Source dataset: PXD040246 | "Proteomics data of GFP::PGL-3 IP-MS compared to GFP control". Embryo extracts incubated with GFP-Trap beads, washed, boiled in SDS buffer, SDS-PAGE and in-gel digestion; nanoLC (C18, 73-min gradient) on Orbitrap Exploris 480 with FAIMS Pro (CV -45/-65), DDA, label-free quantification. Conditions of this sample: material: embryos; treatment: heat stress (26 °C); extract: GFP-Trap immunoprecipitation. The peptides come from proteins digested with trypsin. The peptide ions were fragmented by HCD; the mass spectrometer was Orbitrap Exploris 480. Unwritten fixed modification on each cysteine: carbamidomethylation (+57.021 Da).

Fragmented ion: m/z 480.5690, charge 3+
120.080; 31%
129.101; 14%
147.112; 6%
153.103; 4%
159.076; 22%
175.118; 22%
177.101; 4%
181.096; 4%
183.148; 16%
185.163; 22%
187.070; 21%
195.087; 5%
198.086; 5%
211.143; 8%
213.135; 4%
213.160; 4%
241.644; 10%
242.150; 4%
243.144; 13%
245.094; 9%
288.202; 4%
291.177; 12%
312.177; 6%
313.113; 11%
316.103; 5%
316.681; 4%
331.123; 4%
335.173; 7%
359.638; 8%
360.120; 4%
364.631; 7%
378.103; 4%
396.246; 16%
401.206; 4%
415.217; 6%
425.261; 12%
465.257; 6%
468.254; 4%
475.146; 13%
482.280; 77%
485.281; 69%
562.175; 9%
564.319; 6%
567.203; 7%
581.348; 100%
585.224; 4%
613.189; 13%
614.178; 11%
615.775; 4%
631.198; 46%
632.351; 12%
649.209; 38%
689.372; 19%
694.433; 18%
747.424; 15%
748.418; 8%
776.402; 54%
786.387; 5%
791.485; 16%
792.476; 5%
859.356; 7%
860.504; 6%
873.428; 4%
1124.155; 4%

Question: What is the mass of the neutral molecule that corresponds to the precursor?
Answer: The value is 1438.685 Da, the product of (m/z − 1.00728) and 3.

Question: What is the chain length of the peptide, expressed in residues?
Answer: A total of 13 residues.

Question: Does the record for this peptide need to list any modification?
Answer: Yes. Reportable: oxidation on M2.

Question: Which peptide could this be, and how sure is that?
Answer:
* PM(+15.99)DDSSPIVGHIR - fairly confident
* P(+15.99)MDDSSPIVGHIR - doubtful
Too few site-determining ions to place the modification firmly.

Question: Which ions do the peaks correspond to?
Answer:
mz,ion
175.118,y1
181.096,b2-CH4SO
183.148,internal-PI-CO
185.163,internal-IV-CO
195.087,internal-GH
211.143,internal-PI
213.135,y3^2+
213.160,internal-IV
241.644,y4^2+
245.094,b2
288.202,y2
291.177,y5^2+
360.120,b3
396.246,y7^2+
425.261,y3
465.257,y4-NH3
475.146,b4
482.280,y4
562.175,b5
564.319,y5-NH3
581.348,y5
631.198,b6-H2O
649.209,b6
694.433,y6
791.485,y7
860.504,y8-H2O